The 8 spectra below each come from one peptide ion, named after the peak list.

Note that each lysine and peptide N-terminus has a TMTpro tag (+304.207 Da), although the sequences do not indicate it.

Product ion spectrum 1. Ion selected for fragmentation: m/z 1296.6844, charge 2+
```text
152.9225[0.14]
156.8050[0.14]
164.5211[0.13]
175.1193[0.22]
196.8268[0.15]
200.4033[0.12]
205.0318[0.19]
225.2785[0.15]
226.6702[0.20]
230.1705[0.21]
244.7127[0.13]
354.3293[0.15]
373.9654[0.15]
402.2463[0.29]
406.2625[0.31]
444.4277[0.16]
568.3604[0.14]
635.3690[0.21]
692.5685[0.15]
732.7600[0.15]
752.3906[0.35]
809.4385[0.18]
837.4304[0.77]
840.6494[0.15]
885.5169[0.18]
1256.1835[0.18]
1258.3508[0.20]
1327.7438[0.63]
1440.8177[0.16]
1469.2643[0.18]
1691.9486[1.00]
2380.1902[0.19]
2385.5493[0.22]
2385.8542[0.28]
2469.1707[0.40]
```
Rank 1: TQTSDPAM(+15.99)LPTMIGLLAEAGVR (90%)
Chemical formula: C105[13C]7H191N27[15N]2O36S2
Precursor neutral mass: 2591.354 Da
Peak annotations:
m/z 175.1193: y1
m/z 402.2463: y4
m/z 885.5169: y9
m/z 1327.7438: y13
m/z 1440.8177: y14
m/z 406.2625: b1
m/z 635.3690: b3
m/z 837.4304: b5
m/z 1691.9486: y17-CH4SO
m/z 809.4385: a5

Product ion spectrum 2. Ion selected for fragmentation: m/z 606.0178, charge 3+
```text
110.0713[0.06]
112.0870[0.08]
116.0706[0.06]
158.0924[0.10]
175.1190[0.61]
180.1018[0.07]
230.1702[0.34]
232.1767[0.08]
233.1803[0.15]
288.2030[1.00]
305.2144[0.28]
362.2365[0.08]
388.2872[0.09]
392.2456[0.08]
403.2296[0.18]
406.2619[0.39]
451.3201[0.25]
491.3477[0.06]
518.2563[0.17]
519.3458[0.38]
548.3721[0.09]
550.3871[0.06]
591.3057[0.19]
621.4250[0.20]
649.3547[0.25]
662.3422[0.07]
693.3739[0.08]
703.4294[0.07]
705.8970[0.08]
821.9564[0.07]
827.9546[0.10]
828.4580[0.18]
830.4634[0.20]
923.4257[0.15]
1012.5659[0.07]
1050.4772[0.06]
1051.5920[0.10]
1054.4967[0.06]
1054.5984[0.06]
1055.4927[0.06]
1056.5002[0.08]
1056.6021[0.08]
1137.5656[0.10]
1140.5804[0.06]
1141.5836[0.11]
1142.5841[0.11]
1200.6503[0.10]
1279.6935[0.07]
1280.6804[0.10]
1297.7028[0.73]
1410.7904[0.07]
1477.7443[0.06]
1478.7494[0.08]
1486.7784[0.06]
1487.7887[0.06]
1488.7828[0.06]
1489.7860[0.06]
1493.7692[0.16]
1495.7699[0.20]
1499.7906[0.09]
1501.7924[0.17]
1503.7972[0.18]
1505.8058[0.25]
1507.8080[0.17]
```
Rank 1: TLPSTSSSGSKR (99%)
Chemical formula: C64[13C]14H136N18[15N]4O26
Precursor neutral mass: 1815.032 Da
Peak annotations:
m/z 175.1190: y1
m/z 1012.5659: y7
m/z 1200.6503: y9
m/z 1297.7028: y10
m/z 649.3547: y10++
m/z 1410.7904: y11
m/z 705.8970: y11++
m/z 406.2619: b1
m/z 519.3458: b2
m/z 703.4294: b4
m/z 158.0924: y1-NH3
m/z 1279.6935: y10-H2O
m/z 1280.6804: y10-NH3
m/z 491.3477: a2
m/z 112.0870: imm. R-NH3
m/z 305.2144: whole tag

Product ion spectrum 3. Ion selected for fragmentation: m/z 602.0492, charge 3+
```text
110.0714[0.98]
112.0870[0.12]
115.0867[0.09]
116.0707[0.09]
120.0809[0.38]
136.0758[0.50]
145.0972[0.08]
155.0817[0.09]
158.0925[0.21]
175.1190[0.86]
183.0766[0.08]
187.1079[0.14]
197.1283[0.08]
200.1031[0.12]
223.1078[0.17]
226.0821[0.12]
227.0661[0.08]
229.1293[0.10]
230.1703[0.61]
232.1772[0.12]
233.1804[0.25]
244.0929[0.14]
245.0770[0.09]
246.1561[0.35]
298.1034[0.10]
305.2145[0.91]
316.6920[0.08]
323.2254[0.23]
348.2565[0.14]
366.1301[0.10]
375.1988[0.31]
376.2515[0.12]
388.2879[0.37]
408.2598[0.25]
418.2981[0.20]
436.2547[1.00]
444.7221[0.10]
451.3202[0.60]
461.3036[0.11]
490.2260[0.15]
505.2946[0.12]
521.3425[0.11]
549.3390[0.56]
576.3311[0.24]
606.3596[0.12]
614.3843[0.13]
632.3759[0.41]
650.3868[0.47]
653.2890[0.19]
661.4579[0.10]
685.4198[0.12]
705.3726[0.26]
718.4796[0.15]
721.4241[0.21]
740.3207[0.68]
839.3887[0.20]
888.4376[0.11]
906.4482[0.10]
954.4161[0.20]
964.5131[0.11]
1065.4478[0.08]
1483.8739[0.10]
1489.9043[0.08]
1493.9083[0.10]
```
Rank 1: KAFMGPLK (90%)
Chemical formula: C66[13C]21H145N13[15N]6O18S
Precursor neutral mass: 1803.126 Da
Peak annotations:
m/z 451.3202: y1
m/z 661.4579: y3
m/z 718.4796: y4
m/z 120.0809: imm. F
m/z 305.2145: whole tag

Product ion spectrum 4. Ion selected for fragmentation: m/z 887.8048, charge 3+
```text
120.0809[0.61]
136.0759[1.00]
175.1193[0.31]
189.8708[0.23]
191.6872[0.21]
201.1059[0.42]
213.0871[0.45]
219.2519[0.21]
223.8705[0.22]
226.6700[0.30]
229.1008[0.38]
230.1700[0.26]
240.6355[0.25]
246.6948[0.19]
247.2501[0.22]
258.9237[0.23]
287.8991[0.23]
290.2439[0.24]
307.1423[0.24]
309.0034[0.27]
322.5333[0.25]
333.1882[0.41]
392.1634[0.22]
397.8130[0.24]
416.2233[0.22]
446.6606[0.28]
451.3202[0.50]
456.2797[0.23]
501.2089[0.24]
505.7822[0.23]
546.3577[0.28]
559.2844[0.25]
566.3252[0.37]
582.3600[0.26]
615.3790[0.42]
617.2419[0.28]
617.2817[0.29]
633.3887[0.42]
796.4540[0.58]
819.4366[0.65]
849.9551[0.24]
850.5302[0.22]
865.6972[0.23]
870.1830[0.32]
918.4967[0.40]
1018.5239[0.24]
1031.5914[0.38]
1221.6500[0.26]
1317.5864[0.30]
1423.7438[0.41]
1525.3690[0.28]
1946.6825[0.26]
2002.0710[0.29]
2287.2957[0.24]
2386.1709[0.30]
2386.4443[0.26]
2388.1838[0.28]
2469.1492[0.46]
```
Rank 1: LQSYVDAGTPMYLVIFPEGTR (90%)
Chemical formula: C116[13C]7H190N26[15N]2O35S
Precursor neutral mass: 2660.393 Da
Peak annotations:
m/z 175.1193: y1
m/z 333.1882: y3
m/z 559.2844: y5
m/z 819.4366: y7
m/z 918.4967: y8
m/z 1031.5914: y9
m/z 546.3577: b2
m/z 633.3887: b3
m/z 796.4540: b4
m/z 615.3790: b3-H2O
m/z 1221.6500: b9-H2O
m/z 392.1634: int. PMY
m/z 120.0809: imm. F
m/z 136.0759: imm. Y

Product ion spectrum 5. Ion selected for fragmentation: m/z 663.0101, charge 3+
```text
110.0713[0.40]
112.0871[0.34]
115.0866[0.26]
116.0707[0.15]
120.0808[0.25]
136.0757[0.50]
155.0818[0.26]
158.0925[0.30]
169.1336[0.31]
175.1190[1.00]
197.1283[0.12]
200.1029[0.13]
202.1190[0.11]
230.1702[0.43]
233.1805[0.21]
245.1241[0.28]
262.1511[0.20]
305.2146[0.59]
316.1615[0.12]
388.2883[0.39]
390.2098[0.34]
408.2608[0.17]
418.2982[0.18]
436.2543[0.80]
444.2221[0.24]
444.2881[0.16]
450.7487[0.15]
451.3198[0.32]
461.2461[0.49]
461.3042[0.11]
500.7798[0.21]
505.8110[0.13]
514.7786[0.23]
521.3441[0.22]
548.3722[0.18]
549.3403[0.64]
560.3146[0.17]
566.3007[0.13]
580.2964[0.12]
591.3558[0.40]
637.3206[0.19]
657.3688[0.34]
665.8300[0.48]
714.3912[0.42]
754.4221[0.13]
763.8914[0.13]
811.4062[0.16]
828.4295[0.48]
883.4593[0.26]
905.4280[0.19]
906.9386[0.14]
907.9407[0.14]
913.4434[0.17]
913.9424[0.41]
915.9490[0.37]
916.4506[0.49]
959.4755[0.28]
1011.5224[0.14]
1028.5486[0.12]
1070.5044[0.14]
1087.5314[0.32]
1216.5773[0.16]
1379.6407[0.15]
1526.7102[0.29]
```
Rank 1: RFYEQMNGPVAGASR (99%)
Chemical formula: C80[13C]7H136N24[15N]2O25S
Precursor neutral mass: 1986.008 Da
Peak annotations:
m/z 175.1190: y1
m/z 262.1511: y2
m/z 390.2098: y4
m/z 461.2461: y5
m/z 560.3146: y6
m/z 657.3688: y7
m/z 714.3912: y8
m/z 828.4295: y9
m/z 959.4755: y10
m/z 1087.5314: y11
m/z 1216.5773: y12
m/z 1379.6407: y13
m/z 1526.7102: y14
m/z 450.7487: b4++
m/z 1028.5486: b5
m/z 514.7786: b5++
m/z 580.2964: b6++
m/z 637.3206: b7++
m/z 665.8300: b8++
m/z 763.8914: b10++
m/z 158.0925: y1-NH3
m/z 245.1241: y2-NH3
m/z 316.1615: y3-NH3
m/z 444.2221: y5-NH3
m/z 811.4062: y9-NH3
m/z 1070.5044: y11-NH3
m/z 591.3558: b2-NH3
m/z 754.4221: b3-NH3
m/z 883.4593: b4-NH3
m/z 1011.5224: b5-NH3
m/z 155.0818: int. GP
m/z 169.1336: int. PV-CO
m/z 197.1283: int. PV
m/z 200.1029: int. AGA
m/z 112.0871: imm. R-NH3
m/z 120.0808: imm. F
m/z 136.0757: imm. Y
m/z 305.2146: whole tag

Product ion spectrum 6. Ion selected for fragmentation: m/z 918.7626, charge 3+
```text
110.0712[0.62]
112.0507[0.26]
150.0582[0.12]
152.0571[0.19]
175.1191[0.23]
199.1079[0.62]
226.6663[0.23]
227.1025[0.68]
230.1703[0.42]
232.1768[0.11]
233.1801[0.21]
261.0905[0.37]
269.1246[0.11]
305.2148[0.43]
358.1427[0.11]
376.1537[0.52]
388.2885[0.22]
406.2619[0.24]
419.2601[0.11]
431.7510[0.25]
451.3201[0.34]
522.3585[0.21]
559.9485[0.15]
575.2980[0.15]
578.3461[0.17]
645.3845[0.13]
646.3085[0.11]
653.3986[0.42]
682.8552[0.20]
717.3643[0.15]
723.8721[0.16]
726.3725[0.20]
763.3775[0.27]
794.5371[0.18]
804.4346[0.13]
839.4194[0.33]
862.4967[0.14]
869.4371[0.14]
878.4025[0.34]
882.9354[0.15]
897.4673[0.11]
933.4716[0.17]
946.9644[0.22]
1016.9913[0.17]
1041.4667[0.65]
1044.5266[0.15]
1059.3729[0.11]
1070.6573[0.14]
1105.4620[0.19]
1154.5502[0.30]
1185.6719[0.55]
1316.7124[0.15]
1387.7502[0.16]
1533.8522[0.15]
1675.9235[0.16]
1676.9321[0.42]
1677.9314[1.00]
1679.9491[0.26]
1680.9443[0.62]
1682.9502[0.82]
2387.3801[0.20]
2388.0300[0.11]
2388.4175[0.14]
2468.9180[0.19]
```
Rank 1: TNFHQRFESPESQASAEQPEM (90%)
Chemical formula: C111[13C]7H177N31[15N]2O41S
Precursor neutral mass: 2753.266 Da
Peak annotations:
m/z 150.0582: y1
m/z 376.1537: y3
m/z 406.2619: b1
m/z 804.4346: b4
m/z 682.8552: b8++
m/z 726.3725: b9++
m/z 839.4194: b11++
m/z 882.9354: b12++
m/z 946.9644: b13++
m/z 261.0905: y2-H2O
m/z 358.1427: y3-H2O
m/z 717.3643: b9-H2O++
m/z 1016.9913: b15-H2O++
m/z 110.0712: imm. H
m/z 305.2148: whole tag

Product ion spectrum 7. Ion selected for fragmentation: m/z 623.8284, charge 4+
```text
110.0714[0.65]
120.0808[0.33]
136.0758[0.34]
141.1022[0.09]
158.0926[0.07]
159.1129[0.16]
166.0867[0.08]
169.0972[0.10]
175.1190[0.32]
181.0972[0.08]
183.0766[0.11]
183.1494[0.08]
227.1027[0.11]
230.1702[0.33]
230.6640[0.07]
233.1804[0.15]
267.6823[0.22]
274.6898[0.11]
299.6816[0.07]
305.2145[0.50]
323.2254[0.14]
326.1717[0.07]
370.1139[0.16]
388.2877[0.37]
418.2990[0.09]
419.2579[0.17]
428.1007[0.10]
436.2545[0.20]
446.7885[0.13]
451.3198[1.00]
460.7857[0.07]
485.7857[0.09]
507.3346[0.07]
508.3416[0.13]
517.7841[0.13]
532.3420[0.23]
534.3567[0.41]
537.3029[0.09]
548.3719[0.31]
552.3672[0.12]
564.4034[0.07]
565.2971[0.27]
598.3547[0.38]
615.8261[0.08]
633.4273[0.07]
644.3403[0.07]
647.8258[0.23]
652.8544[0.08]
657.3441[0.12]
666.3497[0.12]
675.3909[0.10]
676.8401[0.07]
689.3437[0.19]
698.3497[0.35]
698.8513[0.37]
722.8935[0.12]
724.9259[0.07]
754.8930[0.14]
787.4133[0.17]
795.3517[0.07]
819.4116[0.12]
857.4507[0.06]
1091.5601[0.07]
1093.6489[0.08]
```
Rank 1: TIRPM(+15.99)DMETIEASVM(+15.99)K (85%)
Chemical formula: C93[13C]14H184N22[15N]4O34S3
Precursor neutral mass: 2491.284 Da
Peak annotations:
m/z 451.3198: y1
m/z 598.3547: y2
m/z 299.6816: y2++
m/z 517.7841: b6++
m/z 647.8258: b8++
m/z 698.3497: b9++
m/z 754.8930: b10++
m/z 819.4116: b11++
m/z 534.3567: y2-CH4SO
m/z 267.6823: y2-CH4SO++
m/z 633.4273: y3-CH4SO
m/z 689.3437: b9-H2O++
m/z 305.2145: whole tag
m/z 698.8513: b9++ M+1

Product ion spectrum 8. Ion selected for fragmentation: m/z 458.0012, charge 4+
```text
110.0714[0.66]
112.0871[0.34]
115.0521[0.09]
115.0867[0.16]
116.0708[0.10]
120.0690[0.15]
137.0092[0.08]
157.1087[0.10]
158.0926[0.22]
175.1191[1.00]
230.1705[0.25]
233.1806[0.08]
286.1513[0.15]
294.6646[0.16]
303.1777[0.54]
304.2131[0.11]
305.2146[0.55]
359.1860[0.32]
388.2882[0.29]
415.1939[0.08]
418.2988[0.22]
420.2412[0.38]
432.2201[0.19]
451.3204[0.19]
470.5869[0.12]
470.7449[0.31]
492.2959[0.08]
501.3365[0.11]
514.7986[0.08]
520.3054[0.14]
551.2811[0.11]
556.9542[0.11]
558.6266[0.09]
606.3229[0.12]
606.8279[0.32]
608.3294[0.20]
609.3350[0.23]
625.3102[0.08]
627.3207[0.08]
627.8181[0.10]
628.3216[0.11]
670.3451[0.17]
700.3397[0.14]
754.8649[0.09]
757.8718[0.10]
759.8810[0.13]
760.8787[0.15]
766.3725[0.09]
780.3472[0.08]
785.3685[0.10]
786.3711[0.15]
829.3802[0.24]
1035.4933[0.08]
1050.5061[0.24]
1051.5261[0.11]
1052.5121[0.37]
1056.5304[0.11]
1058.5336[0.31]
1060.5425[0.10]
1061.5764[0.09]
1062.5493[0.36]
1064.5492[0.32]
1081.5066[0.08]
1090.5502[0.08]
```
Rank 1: DMKEEREQR (99%)
Chemical formula: C63[13C]14H131N19[15N]4O25S
Precursor neutral mass: 1827.976 Da
Peak annotations:
m/z 175.1191: y1
m/z 303.1777: y2
m/z 432.2201: y3
m/z 294.6646: y4++
m/z 359.1860: y5++
m/z 470.5869: y8+++
m/z 420.2412: b1
m/z 551.2811: b2
m/z 492.2959: b3++
m/z 157.1087: y1-H2O
m/z 158.0926: y1-NH3
m/z 286.1513: y2-NH3
m/z 415.1939: y3-NH3
m/z 700.3397: y5-NH3
m/z 829.3802: y6-NH3
m/z 112.0871: imm. R-NH3
m/z 305.2146: whole tag

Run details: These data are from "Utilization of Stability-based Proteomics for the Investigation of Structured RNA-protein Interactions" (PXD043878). The origin of the sample is Homo sapiens. Recorded for this sample: strain: LNCaP; material: nuclear lysate. The proteins underwent trypsin digestion. How were the spectra acquired? On Orbitrap Exploris 480, using HCD.